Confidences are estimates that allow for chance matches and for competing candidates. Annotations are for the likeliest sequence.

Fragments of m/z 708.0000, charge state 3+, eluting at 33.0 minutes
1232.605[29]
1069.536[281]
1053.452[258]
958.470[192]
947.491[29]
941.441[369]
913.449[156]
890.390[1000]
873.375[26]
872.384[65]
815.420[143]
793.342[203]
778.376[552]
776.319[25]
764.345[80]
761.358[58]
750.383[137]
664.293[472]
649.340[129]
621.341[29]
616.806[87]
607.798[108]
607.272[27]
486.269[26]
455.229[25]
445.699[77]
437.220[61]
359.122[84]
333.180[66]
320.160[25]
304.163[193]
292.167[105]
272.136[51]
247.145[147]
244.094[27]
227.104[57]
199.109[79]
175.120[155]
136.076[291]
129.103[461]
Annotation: 175.120 y1 +R | 304.163 y2 +E | 607.272 y5 +SSE | 664.293 y6 +G | 793.342 y7 +E | 890.390 y8 +P | 445.699 y8(2+) | 1053.452 y9 +Y | 272.136 b2 +RD | 486.269 b4 +IT | 649.340 b5 +Y | 778.376 b6 +E | 941.441 b7 +Y | 1069.536 b8 +K | 1232.605 b9 +Y | 616.806 b9(2+) | 872.384 y8-H2O | 607.798 b9-H2O(2+) | 621.341 a5 | 750.383 a6 | 913.449 a7 | 199.109 PE-CO internal | 227.104 PE internal | 292.167 YK internal | 455.229 YKY internal | 136.076 imm Y
Possible sequences:
#1 RDITYEYKYPEGSSEER: firm, 99%
PTMs: none
Formula: C92H136N24O34
Taxon: Homo sapiens
Residues whose order the peaks leave open: R1-D2, I3-T4, S13-E15

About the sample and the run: The sample material stems from Homo sapiens. Digestion enzyme: trypsin. Ion dissociation was performed by HCD.